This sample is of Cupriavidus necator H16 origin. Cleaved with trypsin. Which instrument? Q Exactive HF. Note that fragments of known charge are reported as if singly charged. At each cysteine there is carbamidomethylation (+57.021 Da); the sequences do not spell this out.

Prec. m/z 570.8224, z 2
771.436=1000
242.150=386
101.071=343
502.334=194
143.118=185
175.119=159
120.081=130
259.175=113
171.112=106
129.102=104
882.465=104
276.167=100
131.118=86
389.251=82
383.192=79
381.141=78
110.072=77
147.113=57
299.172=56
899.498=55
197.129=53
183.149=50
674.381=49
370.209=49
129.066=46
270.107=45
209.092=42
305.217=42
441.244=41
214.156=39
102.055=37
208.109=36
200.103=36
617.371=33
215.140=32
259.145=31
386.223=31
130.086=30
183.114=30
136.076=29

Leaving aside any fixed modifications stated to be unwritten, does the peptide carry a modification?
No, there is none to report.

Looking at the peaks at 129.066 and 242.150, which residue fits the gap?
The separation is 113.084, consistent with leucine or isoleucine (L/I) at residue mass 113.084.

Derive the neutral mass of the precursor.
The expression (m/z − 1.00728) × 2 evaluates to 1139.630 Da.

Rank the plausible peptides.
AGIQPGDLITR
Match probability: 0.99

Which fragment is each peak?
101.07 a2, 129.07 b2, 143.12 int. GI-CO, 171.11 int. GI, 175.12 y1, 197.13 int. IT-H2O, 214.16 a3, 215.14 int. IT, 242.15 b3, 270.11 int. PGD, 276.17 y2, 299.17 int. GIQ, 370.21 b4, 383.19 int. PGDL, 386.22 y7++, 389.25 y3, 441.24 y8-H2O++, 502.33 y4, 674.38 y6, 771.44 y7, 882.47 y8-NH3, 899.50 y8

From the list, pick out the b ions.
b2, b3 and b4.

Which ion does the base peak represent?
Peak m/z 771.436 -> y7: the last 7 residues (PGDLITR), charge 1+.